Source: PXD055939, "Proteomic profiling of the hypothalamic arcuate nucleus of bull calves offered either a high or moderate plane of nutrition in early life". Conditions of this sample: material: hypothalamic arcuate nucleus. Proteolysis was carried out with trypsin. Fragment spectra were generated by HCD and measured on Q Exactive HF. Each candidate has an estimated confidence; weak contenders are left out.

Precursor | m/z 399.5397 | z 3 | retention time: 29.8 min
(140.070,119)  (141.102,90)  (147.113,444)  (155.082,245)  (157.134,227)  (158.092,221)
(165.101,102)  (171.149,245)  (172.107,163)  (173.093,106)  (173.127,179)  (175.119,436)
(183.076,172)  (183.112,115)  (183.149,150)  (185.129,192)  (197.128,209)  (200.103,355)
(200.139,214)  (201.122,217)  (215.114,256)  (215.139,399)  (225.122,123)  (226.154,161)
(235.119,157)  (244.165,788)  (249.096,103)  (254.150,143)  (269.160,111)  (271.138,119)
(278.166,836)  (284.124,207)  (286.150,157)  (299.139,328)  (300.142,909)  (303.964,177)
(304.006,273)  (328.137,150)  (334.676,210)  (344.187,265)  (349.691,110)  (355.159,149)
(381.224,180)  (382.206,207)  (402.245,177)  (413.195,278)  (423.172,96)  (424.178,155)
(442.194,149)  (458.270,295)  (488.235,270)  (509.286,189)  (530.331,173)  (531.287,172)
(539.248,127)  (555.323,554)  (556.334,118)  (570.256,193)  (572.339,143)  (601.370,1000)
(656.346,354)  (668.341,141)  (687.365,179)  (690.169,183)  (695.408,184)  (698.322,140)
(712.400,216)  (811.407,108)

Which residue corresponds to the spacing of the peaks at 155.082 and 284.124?
Difference 129.042, in line with glutamate (E) (residue mass 129.043).

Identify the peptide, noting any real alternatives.
1) PGEASVFQHPK 99%

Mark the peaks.
147.113 is y1 +K | 244.165 is y2 +P | 381.224 is y3 +H | 509.286 is y4 +Q | 656.346 is y5 +F | 155.082 is b2 +PG | 284.124 is b3 +E | 355.159 is b4 +A | 442.194 is b5 +S | 226.154 is y2-18 | 424.178 is b5-18

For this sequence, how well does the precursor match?
The theoretical value, m/z 399.5401, yields a relative error of -1.1 ppm.

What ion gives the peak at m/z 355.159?
That peak, m/z 355.159, is b4: the first 4 residues (PGEA), charge 1+.

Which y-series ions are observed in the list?
y1, y2, y3, y4 and y5.